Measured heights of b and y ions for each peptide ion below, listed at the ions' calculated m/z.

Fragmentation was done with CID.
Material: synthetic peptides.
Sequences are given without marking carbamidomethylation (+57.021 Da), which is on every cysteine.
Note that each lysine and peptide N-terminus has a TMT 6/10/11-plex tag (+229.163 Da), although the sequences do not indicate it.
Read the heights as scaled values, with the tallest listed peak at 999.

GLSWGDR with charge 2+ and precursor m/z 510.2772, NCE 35
175.12 320 y1
287.19 50 b1
290.15 10 y2
347.17 10 y3
400.28 110 b2
487.31 220 b3
533.25 40 y4
620.28 70 y5
673.39 140 b4
730.41 130 b5
733.36 40 y6
845.44 999 b6

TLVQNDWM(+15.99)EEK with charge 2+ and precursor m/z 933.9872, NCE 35
331.22 103 b1
376.28 207 y1
444.30 218 b2
505.32 218 y2
543.37 390 b3
634.36 138 y3
671.43 207 b4
768.88 11 y10^2
781.40 69 y4
785.47 126 b5
900.50 999 b6
967.48 528 y5
1082.50 103 y6
1086.58 115 b7
1196.55 161 y7
1233.61 69 b8
1324.60 218 y8
1362.66 126 b9
1423.67 138 y9
1491.70 161 b10
1536.76 103 y10

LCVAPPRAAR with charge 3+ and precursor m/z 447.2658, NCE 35
159.10 12 y3^2
175.12 309 y1
237.15 36 y4^2
246.16 36 y2
285.68 71 y5^2
317.19 190 y3
334.20 619 y6^2
343.25 250 b1
369.72 250 y7^2
419.26 166 y8^2
473.29 107 y4
499.27 785 y9^2
503.28 844 b2
512.30 321 b7^2
547.82 143 b8^2
570.35 190 y5
583.34 916 b9^2
602.35 999 b3
667.40 214 y6
673.39 833 b4
738.44 83 y7
770.44 12 b5
837.51 12 y8

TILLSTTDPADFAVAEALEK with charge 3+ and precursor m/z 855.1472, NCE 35
331.22 20 b1
376.28 559 y1
444.30 100 b2
505.32 999 y2
557.39 80 b3
603.85 60 y9^2
618.40 699 y3
661.36 20 y10^2
670.47 220 b4
689.44 360 y4
696.88 40 y11^2
745.41 60 y12^2
757.50 80 b5
818.48 340 y5
858.55 20 b6
889.52 280 y6
947.49 20 y16^2
959.60 80 b7
988.59 100 y7
1059.62 40 y8
1074.62 400 b8
1206.69 40 y9
1242.71 20 b10
1357.74 60 b11
1504.81 40 b12
1575.85 100 b13
1674.92 60 b14
1745.95 20 b15

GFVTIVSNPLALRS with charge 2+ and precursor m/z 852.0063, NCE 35
287.19 171 b1
375.24 53 y3
429.25 13 y8^2
434.26 631 b2
446.27 53 y4
533.33 552 b3
535.32 39 y10^2
559.36 13 y5
634.38 683 b4
635.38 250 y12^2
656.41 421 y6
747.46 999 b5
770.45 250 y7
799.48 959 b13^2
857.48 223 y8
933.56 210 b7
956.55 802 y9
1047.60 513 b8
1069.64 421 y10
1144.66 26 b9
1170.68 894 y11
1257.74 92 b10
1269.75 408 y12
1328.78 79 b11
1416.82 105 y13
1441.86 53 b12

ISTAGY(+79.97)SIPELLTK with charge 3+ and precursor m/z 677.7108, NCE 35
343.25 125 b1
376.28 999 y1
430.29 16 b2
465.30 905 y6^2
477.32 733 y2
521.84 47 y7^2
531.33 62 b3
565.36 94 y8^2
590.41 281 y3
602.37 78 b4
659.39 671 b5
686.87 16 y9^2
703.49 78 y4
715.38 31 y10^2
750.90 31 y11^2
801.42 31 y12^2
832.53 31 y5
844.94 16 y13^2
902.42 47 b6
929.59 390 y6
989.45 78 b7
1102.54 624 b8
1199.59 31 b9
1328.63 16 b10

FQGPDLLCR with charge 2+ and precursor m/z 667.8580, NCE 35
335.15 20 y2
377.24 150 b1
448.23 20 y3
505.30 180 b2
561.32 929 y4
562.32 450 b3
676.34 20 y5
773.40 100 y6
774.40 999 b5
830.42 190 y7
887.48 170 b6
958.48 60 y8
1000.57 180 b7
1160.60 60 b8

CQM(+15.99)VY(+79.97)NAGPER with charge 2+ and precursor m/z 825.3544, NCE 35
304.16 20 y2
390.20 819 b1
401.21 480 y3
458.24 999 y4
493.21 30 y8^2
518.26 989 b2
529.27 609 y5
566.73 90 y9^2
630.76 30 y10^2
643.32 480 y6
665.29 509 b3
764.36 809 b4
886.35 809 y7
985.41 699 y8
1007.39 300 b5
1121.44 470 b6
1132.45 470 y9
1192.47 869 b7
1249.49 559 b8
1260.51 10 y10
1346.55 40 b9
1475.59 749 b10

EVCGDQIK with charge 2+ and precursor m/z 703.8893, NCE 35
359.21 250 b1
376.28 260 y1
458.28 140 b2
489.36 80 y2
617.42 729 y3
618.31 270 b3
675.33 60 b4
732.45 30 y4
789.47 160 y5
790.36 999 b5
918.42 170 b6
949.50 250 y6
1031.50 150 b7
1048.57 210 y7

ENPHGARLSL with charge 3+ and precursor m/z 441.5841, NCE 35
332.22 77 y3
354.19 269 b4^2
359.21 102 b1
377.22 141 y7^2
382.70 179 b5^2
418.22 26 b6^2
425.75 320 y8^2
473.26 563 b2
482.77 26 y9^2
488.32 77 y4
496.27 26 b7^2
559.36 77 y5
570.31 154 b3
596.33 64 b9^2
616.38 999 y6
753.44 64 y7

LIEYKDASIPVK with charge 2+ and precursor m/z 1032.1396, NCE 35
343.25 60 b1
376.28 240 y1
456.34 40 b2
475.34 40 y2
572.40 999 y3
585.38 100 b3
610.87 70 b6^2
646.39 10 b7^2
658.42 20 y8^2
685.48 90 y4
689.90 50 b8^2
739.95 180 y9^2
746.44 80 b9^2
748.44 30 b4
772.51 90 y5
794.97 10 b10^2
804.47 40 y10^2
843.55 460 y6
844.51 200 b11^2
861.02 110 y11^2
958.58 80 y7
1105.70 80 b5
1220.73 629 b6
1291.77 110 b7
1315.83 40 y8
1378.80 300 b8
1478.90 100 y9
1491.88 749 b9
1607.94 50 y10
1688.00 160 b11
1721.02 60 y11

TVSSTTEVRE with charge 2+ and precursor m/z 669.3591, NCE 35
304.16 29 y2
331.22 143 b1
403.23 871 y3
430.29 128 b2
517.32 86 b3
532.27 43 y4
595.83 400 b9^2
604.35 114 b4
633.32 100 y5
705.40 114 b5
734.37 57 y6
806.45 114 b6
821.40 71 y7
908.43 257 y8
935.49 999 b7
1007.50 228 y9
1034.56 128 b8

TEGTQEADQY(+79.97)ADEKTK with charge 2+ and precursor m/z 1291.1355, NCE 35
376.28 30 y1
460.26 100 b2
477.32 90 y2
517.28 20 b3
618.33 40 b4
746.39 130 b5
818.41 10 y9^2
834.58 270 y3
853.92 20 y10^2
875.43 220 b6
918.45 40 y11^2
946.47 509 b7
963.62 889 y4
982.47 30 y12^2
1033.00 30 y13^2
1052.98 50 b14^2
1061.49 999 b8
1078.65 140 y5
1103.50 20 b15^2
1149.69 90 y6
1189.55 90 b9
1392.72 80 y7
1432.58 30 b10
1503.62 450 b11
1520.78 180 y8
1618.65 250 b12
1635.80 80 y9
1706.84 60 y10
1747.69 50 b13
1835.88 30 y11

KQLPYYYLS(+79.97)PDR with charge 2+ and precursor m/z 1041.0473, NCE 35
387.20 490 y3
554.20 70 y4
587.43 440 b1
626.38 60 b6^2
627.27 10 y9^2
667.28 50 y5
683.81 10 y10^2
707.91 100 b7^2
715.49 579 b2
747.84 20 y11^2
764.45 120 b8^2
828.57 999 b3
830.34 70 y6
847.95 70 b9^2
896.48 90 b10^2
925.62 60 b4
953.99 200 b11^2
1088.69 290 b5
1156.47 320 y8
1251.75 390 b6
1253.52 460 y9
1366.61 110 y10
1414.81 360 b7
1527.90 370 b8
1694.90 30 b9
1791.95 20 b10
1906.98 460 b11